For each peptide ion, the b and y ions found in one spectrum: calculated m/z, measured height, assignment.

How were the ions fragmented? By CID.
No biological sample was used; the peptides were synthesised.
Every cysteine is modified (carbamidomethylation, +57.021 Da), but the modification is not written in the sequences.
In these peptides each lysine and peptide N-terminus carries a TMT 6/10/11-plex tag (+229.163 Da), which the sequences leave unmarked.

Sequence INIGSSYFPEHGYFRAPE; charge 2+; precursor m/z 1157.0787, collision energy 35
343.254 = 6% (b1) | 457.297 = 26% (b2) | 472.251 = 4% (y4) | 570.381 = 19% (b3) | 601.783 = 2% (y10^2)
619.320 = 9% (y5) | 627.403 = 14% (b4) | 675.317 = 1% (y11^2) | 714.435 = 16% (b5) | 737.880 = 3% (b11^2)
756.849 = 1% (y12^2) | 766.391 = 8% (b12^2) | 782.383 = 7% (y6) | 800.365 = 3% (y13^2) | 801.467 = 22% (b6)
839.405 = 45% (y7) | 843.881 = 4% (y14^2) | 847.922 = 12% (b13^2) | 872.392 = 2% (y15^2) | 921.457 = 19% (b14^2)
928.934 = 3% (y16^2) | 964.530 = 45% (b7) | 976.464 = 85% (y8) | 985.955 = 16% (y17^2) | 999.507 = 43% (b15^2)
1035.026 = 49% (b16^2) | 1083.552 = 50% (b17^2) | 1105.506 = 11% (y9) | 1111.599 = 82% (b8) | 1202.559 = 100% (y10)
1208.651 = 4% (b9) | 1337.694 = 40% (b10) | 1349.627 = 35% (y11) | 1474.753 = 17% (b11) | 1512.691 = 16% (y12)
1531.774 = 6% (b12) | 1599.723 = 15% (y13) | 1686.755 = 11% (y14) | 1694.838 = 7% (b13) | 1743.776 = 40% (y15)
1841.906 = 8% (b14) | 1856.860 = 11% (y16) | 1970.903 = 24% (y17)

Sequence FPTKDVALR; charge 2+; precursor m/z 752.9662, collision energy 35
288.203 = 1% (y2) | 359.240 = 3% (y3) | 377.239 = 25% (b1) | 458.309 = 85% (y4) | 466.802 = 1% (b4^2)
524.316 = 17% (b5^2) | 564.851 = 31% (y8^2) | 573.336 = 8% (y5) | 609.368 = 16% (b7^2) | 665.910 = 20% (b8^2)
930.593 = 2% (y6) | 932.597 = 3% (b4) | 1031.641 = 3% (y7) | 1047.624 = 100% (b5) | 1128.694 = 73% (y8)
1146.692 = 3% (b6) | 1217.729 = 5% (b7) | 1330.813 = 17% (b8)

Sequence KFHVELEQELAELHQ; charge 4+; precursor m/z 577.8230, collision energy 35
284.135 = 7% (y2) | 299.153 = 1% (y5^2) | 355.695 = 6% (y6^2) | 367.752 = 4% (b2^2) | 397.219 = 13% (y3)
404.922 = 6% (b6^3) | 420.217 = 1% (y7^2) | 436.281 = 4% (b3^2) | 447.936 = 31% (b7^3) | 484.246 = 9% (y8^2)
485.816 = 6% (b4^2) | 490.622 = 94% (b8^3) | 526.262 = 31% (y4) | 533.636 = 100% (b9^3) | 548.767 = 1% (y9^2)
550.337 = 18% (b5^2) | 571.331 = 4% (b10^3) | 595.010 = 25% (b11^3) | 597.299 = 72% (y5) | 606.879 = 18% (b6^2)
638.024 = 10% (b12^3) | 671.400 = 58% (b7^2) | 675.719 = 12% (b13^3) | 710.383 = 31% (y6) | 719.365 = 3% (y12^2)
721.405 = 45% (b14^3) | 735.429 = 24% (b8^2) | 799.951 = 97% (b9^2) | 839.426 = 15% (y7) | 856.493 = 10% (b10^2)
956.533 = 4% (b12^2) | 967.484 = 3% (y8)

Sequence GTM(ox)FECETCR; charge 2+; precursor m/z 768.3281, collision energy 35
287.192 = 11% (b1) | 335.150 = 10% (y2) | 388.239 = 23% (b2) | 427.660 = 3% (y6^2) | 436.197 = 88% (y3)
535.275 = 14% (b3) | 565.240 = 16% (y4) | 682.343 = 19% (b4) | 725.271 = 100% (y5) | 811.386 = 60% (b5)
854.313 = 19% (y6) | 971.416 = 13% (b6) | 1001.382 = 32% (y7) | 1100.459 = 56% (b7) | 1148.417 = 6% (y8)
1201.507 = 16% (b8) | 1249.465 = 6% (y9) | 1361.537 = 13% (b9)

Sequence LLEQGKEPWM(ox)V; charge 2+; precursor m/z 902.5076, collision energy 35
343.254 = 22% (b1) | 456.338 = 11% (b2) | 548.254 = 22% (y4) | 564.363 = 11% (b6^2) | 585.381 = 22% (b3)
628.884 = 44% (b7^2) | 713.440 = 22% (b4) | 770.461 = 100% (b5) | 843.968 = 78% (b10^2) | 1091.576 = 11% (y7)
1127.719 = 22% (b6) | 1219.634 = 11% (y8) | 1256.761 = 56% (b7)

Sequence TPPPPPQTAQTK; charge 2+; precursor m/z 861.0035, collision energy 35
331.218 = 8% (b1) | 376.276 = 4% (y1) | 477.323 = 2% (y2) | 501.793 = 6% (y7^2) | 550.319 = 18% (y8^2)
598.845 = 53% (y9^2) | 605.382 = 3% (y3) | 647.372 = 11% (y10^2) | 676.419 = 2% (y4) | 695.898 = 100% (y11^2)
777.467 = 3% (y5) | 816.482 = 17% (b6) | 1002.578 = 5% (y7) | 1099.631 = 4% (y8) | 1196.684 = 13% (y9)
1293.736 = 6% (y10) | 1345.731 = 1% (b11) | 1390.789 = 24% (y11)

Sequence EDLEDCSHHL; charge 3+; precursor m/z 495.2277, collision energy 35
203.614 = 1% (y3^2) | 247.130 = 6% (y4^2) | 269.161 = 19% (y2) | 327.145 = 25% (y5^2) | 359.213 = 5% (b1)
384.658 = 41% (y6^2) | 406.220 = 10% (y3) | 449.180 = 17% (y7^2) | 474.240 = 100% (b2) | 505.722 = 18% (y8^2)
563.235 = 13% (y9^2) | 587.324 = 84% (b3) | 608.261 = 14% (b8^2) | 653.282 = 28% (y5) | 676.791 = 32% (b9^2)
716.366 = 38% (b4) | 768.309 = 38% (y6) | 831.393 = 20% (b5) | 897.352 = 5% (y7) | 1215.515 = 2% (b8)

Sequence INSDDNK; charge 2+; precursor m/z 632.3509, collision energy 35
343.254 = 17% (b1) | 376.276 = 20% (y1) | 404.206 = 3% (y5^2) | 457.297 = 11% (b2) | 461.227 = 2% (y6^2)
490.319 = 100% (y2) | 544.329 = 15% (b3) | 605.346 = 54% (y3) | 659.356 = 50% (b4) | 720.373 = 9% (y4)
774.383 = 95% (b5) | 807.405 = 11% (y5) | 888.426 = 6% (b6) | 921.448 = 39% (y6)

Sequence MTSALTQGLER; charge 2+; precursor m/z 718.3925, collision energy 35
304.162 = 2% (y2) | 361.211 = 7% (b1) | 408.732 = 2% (y7^2) | 444.251 = 5% (y8^2) | 462.258 = 6% (b2)
474.267 = 4% (y4) | 487.767 = 1% (y9^2) | 549.290 = 7% (b3) | 602.326 = 8% (y5) | 620.328 = 16% (b4)
703.373 = 100% (y6) | 733.412 = 14% (b5) | 816.457 = 5% (y7) | 834.459 = 8% (b6) | 887.495 = 4% (y8)
962.518 = 7% (b7) | 974.527 = 9% (y9) | 1019.539 = 7% (b8) | 1075.574 = 18% (y10) | 1132.623 = 4% (b9)
1261.666 = 9% (b10)